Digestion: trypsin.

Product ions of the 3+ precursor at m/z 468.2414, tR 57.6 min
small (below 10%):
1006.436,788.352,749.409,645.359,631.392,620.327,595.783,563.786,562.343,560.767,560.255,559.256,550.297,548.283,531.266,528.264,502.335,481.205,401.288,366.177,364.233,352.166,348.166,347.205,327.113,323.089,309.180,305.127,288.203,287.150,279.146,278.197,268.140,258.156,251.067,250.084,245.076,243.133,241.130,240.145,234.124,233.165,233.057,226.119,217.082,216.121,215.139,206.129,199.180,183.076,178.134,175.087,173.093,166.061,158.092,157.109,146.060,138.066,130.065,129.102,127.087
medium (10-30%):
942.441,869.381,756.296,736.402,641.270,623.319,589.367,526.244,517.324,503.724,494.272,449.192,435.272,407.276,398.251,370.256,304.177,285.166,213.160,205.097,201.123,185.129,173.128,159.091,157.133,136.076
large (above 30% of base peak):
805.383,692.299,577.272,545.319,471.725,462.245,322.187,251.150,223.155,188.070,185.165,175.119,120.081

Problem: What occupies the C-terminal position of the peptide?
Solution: Arginine (R).

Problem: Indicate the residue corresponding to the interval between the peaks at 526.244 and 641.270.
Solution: The observed gap, 115.026, agrees with the residue mass of asparagine (N) with deamidation, 115.027.

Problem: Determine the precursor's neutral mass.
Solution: Mass (neutral) 1401.702 Da, computed as (m/z − 1.00728) × 3.

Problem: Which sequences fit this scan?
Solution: VIALHIDN[Deamidated]GFM[Oxidation]R - 0.99

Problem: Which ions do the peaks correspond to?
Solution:
m/z 185.165: a2
m/z 322.187: internal-ALH
m/z 120.081: imm. F
m/z 692.299: y6-CH4SO
m/z 805.383: y7-CH4SO
m/z 471.725: y8-CH4SO(2+)
m/z 462.245: y4-CH4SO
m/z 577.272: y5-CH4SO
m/z 175.119: y1
m/z 503.724: y8(2+)
m/z 756.296: y6
m/z 869.381: y7
m/z 526.244: y4
m/z 213.160: b2
m/z 641.270: y5
m/z 435.272: internal-IALH
m/z 942.441: y8-CH4SO
m/z 563.786: y10-CH4SO(2+)
m/z 157.109: y1-H2O
m/z 158.092: y1-NH3
m/z 481.205: internal-HIDN[Deamidated]
m/z 366.177: internal-HID
m/z 364.233: internal-LHI
m/z 595.783: y10(2+)
m/z 1006.436: y8
m/z 258.156: y2-CH4SO
m/z 305.127: y2-NH3

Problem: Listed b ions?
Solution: b2.

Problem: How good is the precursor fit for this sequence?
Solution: Since the calculated m/z is 468.2431, the error works out to -3.6 ppm.

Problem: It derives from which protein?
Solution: GMP synthase (glutamine-hydrolyzing) (PTSG_01030, F2TY69, Salpingoeca rosetta), residues 241 to 252.

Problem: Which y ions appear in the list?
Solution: y1, y4, y5, y6, y7, y8 and y10.